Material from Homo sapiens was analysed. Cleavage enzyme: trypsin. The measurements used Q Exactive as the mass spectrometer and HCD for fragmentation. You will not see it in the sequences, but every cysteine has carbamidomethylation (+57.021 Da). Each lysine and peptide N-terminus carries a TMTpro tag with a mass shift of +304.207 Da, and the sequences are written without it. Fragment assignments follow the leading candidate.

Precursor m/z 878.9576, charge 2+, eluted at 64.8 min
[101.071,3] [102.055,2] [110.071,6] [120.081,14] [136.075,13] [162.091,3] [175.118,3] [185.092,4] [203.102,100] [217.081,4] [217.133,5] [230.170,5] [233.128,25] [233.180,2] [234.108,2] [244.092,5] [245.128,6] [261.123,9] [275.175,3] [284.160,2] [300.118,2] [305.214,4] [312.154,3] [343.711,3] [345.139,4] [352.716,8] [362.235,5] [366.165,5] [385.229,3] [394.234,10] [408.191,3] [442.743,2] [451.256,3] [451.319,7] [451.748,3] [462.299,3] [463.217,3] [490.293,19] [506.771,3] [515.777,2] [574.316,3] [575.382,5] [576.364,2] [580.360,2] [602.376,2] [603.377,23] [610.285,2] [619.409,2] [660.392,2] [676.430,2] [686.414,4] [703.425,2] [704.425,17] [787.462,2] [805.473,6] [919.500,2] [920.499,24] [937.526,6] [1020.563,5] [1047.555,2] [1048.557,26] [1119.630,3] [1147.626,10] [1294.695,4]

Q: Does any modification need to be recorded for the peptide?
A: The answer is no.

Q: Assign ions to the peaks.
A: [(203.102, "y2 +PS"), (366.165, "y3 +Y"), (463.217, "y4 +P"), (610.285, "y5 +F"), (362.235, "b1 +G"), (490.293, "b2 +Q"), (603.377, "b3 +L"), (704.425, "b4 +T"), (805.473, "b5 +T"), (920.499, "b6 +D"), (1048.557, "b7 +Q"), (1147.626, "b8 +V"), (1294.695, "b9 +F"), (185.092, "y2-H2O"), (686.414, "b4-H2O"), (787.462, "b5-H2O"), (462.299, "a2"), (575.382, "a3"), (676.430, "a4"), (1020.563, "a7"), (1119.630, "a8"), (217.081, "internal TD"), (217.133, "internal FP-CO"), (233.128, "internal PY-CO"), (244.092, "internal DQ"), (245.128, "internal FP"), (261.123, "internal PY"), (345.139, "internal TDQ"), (408.191, "internal FPY"), (101.071, "Q immonium"), (120.081, "F immonium"), (136.075, "Y immonium"), (305.214, "intact tag")]

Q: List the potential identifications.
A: GQLTTDQVFPYPS (firm, 99%)

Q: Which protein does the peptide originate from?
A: Very long-chain specific acyl-CoA dehydrogenase, mitochondrial (ACADVL, P49748), residues 80 to 92.

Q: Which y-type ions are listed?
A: y2, y3, y4 and y5.

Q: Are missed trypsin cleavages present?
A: None present.

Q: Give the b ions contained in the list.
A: b1, b2, b3, b4, b5, b6, b7, b8 and b9.